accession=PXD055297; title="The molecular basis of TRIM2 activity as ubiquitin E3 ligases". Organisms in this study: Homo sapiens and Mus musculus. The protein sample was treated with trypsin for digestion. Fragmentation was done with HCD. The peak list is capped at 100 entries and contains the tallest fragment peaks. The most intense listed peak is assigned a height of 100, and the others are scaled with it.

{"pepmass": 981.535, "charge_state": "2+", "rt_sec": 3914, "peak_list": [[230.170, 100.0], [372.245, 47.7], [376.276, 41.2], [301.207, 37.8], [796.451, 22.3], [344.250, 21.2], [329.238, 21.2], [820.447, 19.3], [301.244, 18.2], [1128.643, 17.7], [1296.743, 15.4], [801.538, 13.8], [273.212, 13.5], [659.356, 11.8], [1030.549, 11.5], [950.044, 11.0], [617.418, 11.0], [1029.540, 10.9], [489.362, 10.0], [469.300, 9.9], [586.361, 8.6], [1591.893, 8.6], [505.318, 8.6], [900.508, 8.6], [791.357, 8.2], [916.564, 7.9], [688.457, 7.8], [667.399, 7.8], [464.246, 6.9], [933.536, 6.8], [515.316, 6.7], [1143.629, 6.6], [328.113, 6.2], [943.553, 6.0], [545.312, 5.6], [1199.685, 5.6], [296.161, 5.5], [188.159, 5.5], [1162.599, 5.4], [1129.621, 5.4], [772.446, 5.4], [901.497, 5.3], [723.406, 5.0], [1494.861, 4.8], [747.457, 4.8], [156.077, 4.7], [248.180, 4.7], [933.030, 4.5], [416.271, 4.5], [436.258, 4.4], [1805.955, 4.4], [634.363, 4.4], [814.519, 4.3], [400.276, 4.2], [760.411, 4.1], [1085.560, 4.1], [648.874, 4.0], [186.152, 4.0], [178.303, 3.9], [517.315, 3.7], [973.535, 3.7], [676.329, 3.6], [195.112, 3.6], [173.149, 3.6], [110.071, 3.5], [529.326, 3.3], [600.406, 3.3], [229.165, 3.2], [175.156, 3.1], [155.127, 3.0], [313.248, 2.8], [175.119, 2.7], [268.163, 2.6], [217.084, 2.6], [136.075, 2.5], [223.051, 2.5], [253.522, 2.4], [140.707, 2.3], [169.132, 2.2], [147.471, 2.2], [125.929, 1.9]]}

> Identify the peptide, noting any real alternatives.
{"[+229.1629]-VSENLQELPSMEK[+229.1629]": "99%"}

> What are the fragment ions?
230.170: tag ion
301.244: a1
329.238: b1
376.276: y1
416.271: b2
505.318: y2
517.315: a3
545.312: b3
659.356: b4
772.446: b5
820.447: y5
900.508: b6
933.536: y6
1029.540: b7
1030.549: b7 M+1

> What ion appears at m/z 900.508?
m/z 900.508 is due to b6, that is, the first 6 residues (VSENLQ), charge 1+.

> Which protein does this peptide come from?
CASP8-associated protein 2 (Casp8ap2, Q9WUF3, Mus musculus), residues 1637 to 1649.